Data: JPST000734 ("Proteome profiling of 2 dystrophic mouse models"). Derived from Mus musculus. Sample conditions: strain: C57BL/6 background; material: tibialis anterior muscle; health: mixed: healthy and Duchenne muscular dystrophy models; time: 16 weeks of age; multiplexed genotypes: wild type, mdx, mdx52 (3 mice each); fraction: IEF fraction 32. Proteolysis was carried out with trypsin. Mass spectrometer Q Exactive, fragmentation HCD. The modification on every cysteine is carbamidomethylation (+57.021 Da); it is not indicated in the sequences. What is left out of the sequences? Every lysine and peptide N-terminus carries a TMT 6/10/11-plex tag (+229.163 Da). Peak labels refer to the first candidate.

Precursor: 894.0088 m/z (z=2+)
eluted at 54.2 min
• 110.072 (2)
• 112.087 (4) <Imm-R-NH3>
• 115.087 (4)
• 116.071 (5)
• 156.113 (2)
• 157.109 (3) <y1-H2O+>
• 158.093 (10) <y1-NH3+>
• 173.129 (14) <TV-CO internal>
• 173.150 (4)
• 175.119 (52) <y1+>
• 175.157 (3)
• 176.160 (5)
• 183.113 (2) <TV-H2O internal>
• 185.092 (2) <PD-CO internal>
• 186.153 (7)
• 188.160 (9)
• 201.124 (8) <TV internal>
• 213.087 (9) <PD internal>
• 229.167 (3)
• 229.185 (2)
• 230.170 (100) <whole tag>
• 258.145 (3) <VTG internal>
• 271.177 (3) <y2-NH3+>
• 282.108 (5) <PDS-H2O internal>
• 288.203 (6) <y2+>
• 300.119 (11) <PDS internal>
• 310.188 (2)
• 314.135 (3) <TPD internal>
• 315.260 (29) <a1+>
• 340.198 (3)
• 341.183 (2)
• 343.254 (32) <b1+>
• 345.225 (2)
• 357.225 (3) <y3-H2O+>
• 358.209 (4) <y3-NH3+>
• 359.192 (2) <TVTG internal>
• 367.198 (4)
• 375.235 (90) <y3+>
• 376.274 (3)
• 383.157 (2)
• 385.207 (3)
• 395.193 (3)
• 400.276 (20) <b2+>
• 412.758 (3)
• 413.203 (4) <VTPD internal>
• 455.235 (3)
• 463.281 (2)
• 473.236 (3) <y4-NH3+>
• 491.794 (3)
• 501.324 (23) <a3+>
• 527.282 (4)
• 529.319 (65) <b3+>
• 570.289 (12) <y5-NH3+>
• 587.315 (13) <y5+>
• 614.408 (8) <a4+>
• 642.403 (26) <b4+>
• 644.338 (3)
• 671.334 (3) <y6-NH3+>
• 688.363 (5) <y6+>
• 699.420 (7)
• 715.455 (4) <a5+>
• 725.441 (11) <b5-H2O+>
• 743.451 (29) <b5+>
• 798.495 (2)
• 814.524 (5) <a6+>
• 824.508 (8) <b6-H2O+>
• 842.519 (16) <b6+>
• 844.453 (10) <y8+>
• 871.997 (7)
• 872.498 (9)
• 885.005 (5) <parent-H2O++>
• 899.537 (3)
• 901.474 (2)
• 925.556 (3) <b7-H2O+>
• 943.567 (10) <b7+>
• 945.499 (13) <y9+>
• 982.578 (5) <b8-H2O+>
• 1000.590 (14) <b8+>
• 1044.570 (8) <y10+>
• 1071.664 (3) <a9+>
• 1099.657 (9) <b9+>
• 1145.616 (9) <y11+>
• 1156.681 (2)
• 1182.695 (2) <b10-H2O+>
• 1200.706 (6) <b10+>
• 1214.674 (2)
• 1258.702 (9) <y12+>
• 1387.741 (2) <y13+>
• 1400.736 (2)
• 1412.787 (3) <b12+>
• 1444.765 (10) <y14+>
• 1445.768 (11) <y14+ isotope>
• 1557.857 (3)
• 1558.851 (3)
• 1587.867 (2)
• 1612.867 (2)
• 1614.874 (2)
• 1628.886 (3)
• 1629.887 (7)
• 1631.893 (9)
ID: LGELTVTGVTPDSLR, probability 99%
Modified residues: only the fixed ones | Elemental formula: C75[13C]4H136N19[15N]O26 | Calculated monoisotopic mass: 1786.0039 Da | Precursor error: -0.5 ppm | Matched intensity: 83% | Backbone bonds with an ion: 13 of 14 | Precursor neutral mass: 1786.003 Da | Stretches of unproven order: P11-D12